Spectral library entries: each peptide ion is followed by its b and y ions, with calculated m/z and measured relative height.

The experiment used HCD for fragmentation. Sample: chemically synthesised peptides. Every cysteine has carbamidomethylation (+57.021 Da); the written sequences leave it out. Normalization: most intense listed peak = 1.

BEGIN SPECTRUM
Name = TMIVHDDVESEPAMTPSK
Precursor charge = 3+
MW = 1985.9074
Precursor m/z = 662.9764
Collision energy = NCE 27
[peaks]
147.113,0.05 "y1"
233.095,0.12 "b2"
331.198,0.20 "y3"
366.191,0.86 "y7^2"
432.245,0.08 "y4"
520.740,0.06 "b9^2"
563.286,0.10 "y5"
564.255,0.04 "b10^2"
582.307,0.03 "b5"
634.323,0.10 "y6"
731.376,1.00 "y7"
812.361,0.15 "b7"
821.375,0.04 "y15^2"
860.418,0.04 "y8"
877.392,0.04 "b16^2"
877.917,0.06 "y16^2"
911.429,0.18 "b8"
947.450,0.16 "y9"
1040.472,0.63 "b9"
1076.493,0.04 "y10"
1127.504,0.06 "b10"
1256.546,0.12 "b11"
END SPECTRUM

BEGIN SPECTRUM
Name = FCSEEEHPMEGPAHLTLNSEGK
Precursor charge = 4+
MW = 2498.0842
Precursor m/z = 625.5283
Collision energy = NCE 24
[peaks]
147.113,0.02 "y1"
204.134,0.02 "y2"
308.106,0.22 "b2"
431.237,0.02 "y8^2"
460.166,0.02 "b7^2"
499.767,0.02 "y9^2"
527.596,0.04 "y15^3"
534.252,0.02 "y5"
546.882,0.09 "b14^3"
573.282,0.02 "y16^3"
584.577,0.02 "b15^3"
612.323,0.03 "y12^2"
659.311,0.02 "y18^3"
676.844,0.02 "y13^2"
702.325,0.05 "y19^3"
731.336,1.00 "y20^3"
748.384,0.08 "y7"
784.679,0.27 "y21^3"
785.000,0.42 "b21^3"
790.891,0.14 "y15^2"
861.468,0.04 "y8"
END SPECTRUM

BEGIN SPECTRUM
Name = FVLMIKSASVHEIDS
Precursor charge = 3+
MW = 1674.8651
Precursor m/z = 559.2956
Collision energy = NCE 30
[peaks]
106.050,0.25 "y1"
221.077,0.20 "y2"
247.144,0.71 "b2"
334.161,0.04 "y3"
360.228,0.14 "b3"
463.203,0.03 "y4"
491.269,0.05 "b4"
536.767,0.17 "y10^2"
593.309,0.16 "y11^2"
600.262,0.18 "y5"
604.353,0.03 "b5"
607.342,0.08 "b11^2"
658.829,0.21 "y12^2"
671.863,0.18 "b12^2"
699.331,0.04 "y6"
715.371,1.00 "y13^2"
764.906,0.12 "y14^2"
785.919,0.10 "b14^2"
944.432,0.22 "y9"
1072.527,0.14 "y10"
1185.611,0.06 "y11"
END SPECTRUM

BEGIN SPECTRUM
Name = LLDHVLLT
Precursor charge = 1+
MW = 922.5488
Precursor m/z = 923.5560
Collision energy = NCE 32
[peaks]
227.175,0.02 "b2"
233.150,0.01 "y2"
479.261,0.59 "b4"
578.330,1.00 "b5"
582.361,0.04 "y5"
691.414,0.63 "b6"
697.388,0.02 "y6"
804.498,0.25 "b7"
END SPECTRUM

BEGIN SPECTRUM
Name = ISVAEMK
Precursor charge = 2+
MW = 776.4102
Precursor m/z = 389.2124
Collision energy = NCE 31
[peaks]
147.113,0.26 "y1"
201.123,0.20 "b2"
278.153,0.54 "y2"
332.670,0.01 "y6^2"
371.229,0.01 "b4"
407.196,0.11 "y3"
478.233,0.39 "y4"
577.301,0.39 "y5"
664.333,1.00 "y6"
END SPECTRUM

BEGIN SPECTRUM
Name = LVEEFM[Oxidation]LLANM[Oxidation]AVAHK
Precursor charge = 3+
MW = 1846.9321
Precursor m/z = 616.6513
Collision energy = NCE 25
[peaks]
147.113,0.02 "y1"
213.160,0.26 "b2"
284.172,0.02 "y2"
342.202,0.03 "b3"
355.209,0.05 "y3"
393.700,0.01 "y7^2"
429.219,0.02 "y8^2"
454.277,0.02 "y4"
471.245,0.01 "b4"
485.761,0.01 "y9^2"
525.314,0.02 "y5"
542.303,0.01 "y10^2"
615.820,0.05 "y11^2"
672.350,0.02 "y6"
689.354,0.10 "y12^2"
753.876,0.14 "y13^2"
765.349,0.02 "b6"
786.393,0.23 "y7"
818.397,1.00 "y14^2"
851.421,0.01 "b15^2"
857.430,0.08 "y8"
867.931,0.15 "y15^2"
878.433,0.03 "b7"
970.514,0.05 "y9"
1083.598,0.01 "y10"
END SPECTRUM

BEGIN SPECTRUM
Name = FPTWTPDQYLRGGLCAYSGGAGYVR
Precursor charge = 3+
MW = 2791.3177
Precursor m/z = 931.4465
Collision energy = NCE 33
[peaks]
175.119,0.17 "y1"
245.128,0.16 "b2"
274.187,0.01 "y2"
346.176,0.12 "b3"
494.272,0.02 "y4"
532.255,0.03 "b4"
565.309,0.02 "y5"
622.331,0.02 "y6"
633.303,0.02 "b5"
679.352,0.08 "y7"
766.384,0.14 "y8"
772.375,0.04 "y15^2"
828.917,0.03 "y16^2"
910.449,0.06 "y17^2"
929.448,0.07 "y9"
974.478,0.49 "y18^2"
1000.485,0.06 "y10"
1031.992,0.06 "y19^2"
1080.518,1.00 "y20^2"
1131.042,0.33 "y21^2"
1136.505,0.01 "b9"
1160.515,0.06 "y11"
1224.082,0.29 "y22^2"
1274.605,0.30 "y23^2"
1323.132,0.03 "y24^2"
1330.621,0.02 "y13"
1387.642,0.11 "y14"
END SPECTRUM

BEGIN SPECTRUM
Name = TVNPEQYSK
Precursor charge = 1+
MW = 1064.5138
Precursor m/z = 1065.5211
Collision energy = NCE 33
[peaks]
147.113,0.09 "y1"
201.123,0.30 "b2"
234.145,0.16 "y2"
315.166,0.55 "b3"
397.208,0.32 "y3"
412.219,0.06 "b4"
525.267,0.51 "y4"
541.262,0.20 "b5"
654.309,0.11 "y5"
669.320,0.12 "b6"
751.362,1.00 "y6"
832.384,0.07 "b7"
865.405,0.20 "y7"
END SPECTRUM